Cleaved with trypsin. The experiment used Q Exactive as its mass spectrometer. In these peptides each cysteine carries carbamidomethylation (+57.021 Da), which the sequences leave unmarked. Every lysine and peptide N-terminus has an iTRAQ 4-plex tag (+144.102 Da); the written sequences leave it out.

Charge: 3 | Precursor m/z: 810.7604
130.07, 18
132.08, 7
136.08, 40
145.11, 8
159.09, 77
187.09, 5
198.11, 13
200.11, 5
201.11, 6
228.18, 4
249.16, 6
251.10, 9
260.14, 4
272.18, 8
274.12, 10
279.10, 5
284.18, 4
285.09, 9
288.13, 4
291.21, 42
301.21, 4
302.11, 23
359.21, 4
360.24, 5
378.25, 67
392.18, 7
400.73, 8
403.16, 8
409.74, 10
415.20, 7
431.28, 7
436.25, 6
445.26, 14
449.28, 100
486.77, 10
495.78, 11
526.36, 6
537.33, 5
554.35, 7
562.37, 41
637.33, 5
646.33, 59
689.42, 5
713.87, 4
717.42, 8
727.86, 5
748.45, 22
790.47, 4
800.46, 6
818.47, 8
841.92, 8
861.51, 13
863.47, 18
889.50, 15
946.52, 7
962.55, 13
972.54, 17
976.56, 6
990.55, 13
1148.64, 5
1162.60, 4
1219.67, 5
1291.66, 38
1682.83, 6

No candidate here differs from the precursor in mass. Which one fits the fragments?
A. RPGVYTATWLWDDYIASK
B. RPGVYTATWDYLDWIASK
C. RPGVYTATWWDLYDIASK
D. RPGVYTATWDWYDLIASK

B

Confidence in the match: high
Fragment annotation: Imm-Y 136.08, tag ion 145.11, Imm-W 159.09, int. DY-CO 251.10, int. TW-CO 260.14, int. WD-CO 274.12, int. DY 279.10, int. TW 288.13, y1 291.21, b1 301.21, int. WD 302.11, b5++ 359.21, y2-H2O 360.24, y2 378.25, int. DYL 392.18, b6-H2O++ 400.73, int. TWD 403.16, b6++ 409.74, int. LDW 415.20, y3-H2O 431.28, b7-H2O++ 436.25, b7++ 445.26, y3 449.28, b8-H2O++ 486.77, b8++ 495.78, a4 526.36, b4-NH3 537.33, b4 554.35, y4 562.37, b10-H2O++ 637.33, b10++ 646.33, a5 689.42, b5 717.42, b11++ 727.86, y5 748.45, a6 790.47, b6-H2O 800.46, b6 818.47, b13++ 841.92, a7 861.51, y6 863.47, b7 889.50, a8 962.55, b8-H2O 972.54, y7 976.56, b8 990.55, b10 1291.66, b13 1682.83